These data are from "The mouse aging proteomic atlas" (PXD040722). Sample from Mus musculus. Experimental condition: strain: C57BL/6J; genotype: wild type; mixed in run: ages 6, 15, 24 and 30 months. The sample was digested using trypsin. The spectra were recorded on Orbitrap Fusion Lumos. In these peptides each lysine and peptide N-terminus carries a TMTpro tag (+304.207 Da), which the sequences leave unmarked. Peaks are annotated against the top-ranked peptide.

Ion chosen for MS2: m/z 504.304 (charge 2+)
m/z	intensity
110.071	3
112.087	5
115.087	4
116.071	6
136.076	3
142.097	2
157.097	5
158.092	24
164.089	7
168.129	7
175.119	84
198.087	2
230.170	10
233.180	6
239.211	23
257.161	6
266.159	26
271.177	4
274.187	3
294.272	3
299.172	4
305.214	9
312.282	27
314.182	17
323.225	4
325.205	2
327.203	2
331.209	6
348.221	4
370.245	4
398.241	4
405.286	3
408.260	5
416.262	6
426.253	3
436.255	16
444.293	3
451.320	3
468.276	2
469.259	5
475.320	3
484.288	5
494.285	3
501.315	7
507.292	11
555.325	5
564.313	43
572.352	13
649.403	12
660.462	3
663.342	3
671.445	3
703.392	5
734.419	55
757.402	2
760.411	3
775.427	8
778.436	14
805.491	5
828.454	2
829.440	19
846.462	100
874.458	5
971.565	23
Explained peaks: y1 175.119, y2 274.187, y3 331.209, y4 444.293, y5 501.315, y6 572.352, b1 436.255, b2 507.292, b3 564.313, b5 734.419, y1-NH3 158.092, y2-NH3 257.161, y3-NH3 314.182, y5-NH3 484.288, y6-NH3 555.325, a1 408.260, internal GV 157.097, internal AGIG 299.172, internal GIGV 327.203, immonium R-NH3 112.087, intact tag 305.214
Suggested sequence: MAGIGVR [near certain, 99%]
Modified residues: only the fixed ones | Theoretical neutral mass: 1006.5918 Da | Share of listed intensity explained: 46% | Observed mass: 1006.593 Da | Order taken from the database: none